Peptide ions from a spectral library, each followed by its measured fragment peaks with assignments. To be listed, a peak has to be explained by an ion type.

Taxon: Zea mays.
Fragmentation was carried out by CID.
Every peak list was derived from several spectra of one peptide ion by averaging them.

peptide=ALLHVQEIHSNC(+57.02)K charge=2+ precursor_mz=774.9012
307.14 | 259 = y_2+
435.26 | 771 = b_4+
506.34 | 218 = a_5+
508.21 | 463 = y_4+
534.33 | 758 = b_5+
617.78 | 259 = y_10-NH3++
618.29 | 181 = y_10-NH3++ 13C
626.29 | 999 = y_10++
645.27 | 631 = y_5+
662.39 | 342 = b_6+
682.83 | 629 = y_11++
701.84 | 422 = b_12++
739.38 | 209 = y_12++
758.35 | 292 = y_6+
766.38 | 573 = prec-NH3++
791.43 | 474 = b_7+
887.39 | 381 = y_7+
904.51 | 469 = b_8+
998.42 | 239 = y_8-NH3+
1015.45 | 640 = y_8+
1114.52 | 497 = y_9+
1251.57 | 265 = y_10+
Probability correct: 99%

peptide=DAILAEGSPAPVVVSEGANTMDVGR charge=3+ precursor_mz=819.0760
300.15 | 519 = b_3+
331.20 | 130 = y_3+
413.24 | 332 = b_4+
446.23 | 217 = y_4+
484.27 | 350 = b_5+
563.35 | 229 = int PAPVVV
577.27 | 225 = y_5+
585.32 | 148 = a_6+
613.31 | 241 = b_6+
670.34 | 115 = b_7+
678.32 | 325 = y_6+
757.36 | 419 = b_8+
765.87 | 263 = y_15++
792.36 | 345 = y_7+
849.91 | 250 = y_17++
863.39 | 275 = y_8+
920.41 | 999 = y_9+
925.45 | 283 = b_10+
1021.99 | 156 = y_21++
1049.46 | 255 = y_10+
1121.56 | 157 = b_12+
1136.49 | 481 = y_11+
1235.56 | 307 = y_12+
Probability correct: 99%

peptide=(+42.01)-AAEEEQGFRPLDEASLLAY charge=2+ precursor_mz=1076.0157
314.13 | 127 = b_3+
366.20 | 185 = y_3+
443.17 | 248 = b_4+
455.20 | 113 = int PLDE
479.28 | 107 = y_4+
526.24 | 161 = int PLDEA
566.31 | 115 = y_5+
572.21 | 327 = b_5+
613.27 | 202 = int PLDEAS
700.27 | 229 = b_6+
757.29 | 426 = b_7+
757.83 | 268 = b_13++
793.35 | 599 = b_14++
827.86 | 796 = b_15-H2O++
836.86 | 578 = b_15++
876.37 | 93 = a_8+
884.40 | 972 = b_16-H2O++
893.41 | 264 = b_16++
904.36 | 485 = b_8+
949.95 | 413 = b_17++
1060.45 | 999 = b_9+
1091.55 | 142 = y_10+
1247.65 | 93 = y_11+
1270.59 | 130 = b_11+
Probability correct: 99%

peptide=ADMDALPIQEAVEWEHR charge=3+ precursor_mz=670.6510
318.11 | 96 = b_3+
339.20 | 72 = int PIQ
431.19 | 38 = int MDAL
433.13 | 115 = b_4+
468.24 | 73 = int PIQE
504.17 | 143 = b_5+
539.27 | 92 = int PIQEA
617.25 | 93 = b_6+
627.29 | 117 = y_4+
697.34 | 999 = y_11++
753.88 | 277 = y_12++
756.33 | 126 = y_5+
789.40 | 135 = y_13++
846.91 | 167 = y_14++
855.40 | 130 = y_6+
912.43 | 105 = y_15++
926.44 | 112 = y_7+
1055.48 | 134 = y_8+
1183.54 | 124 = y_9+
1393.67 | 53 = y_11+
Probability correct: 99%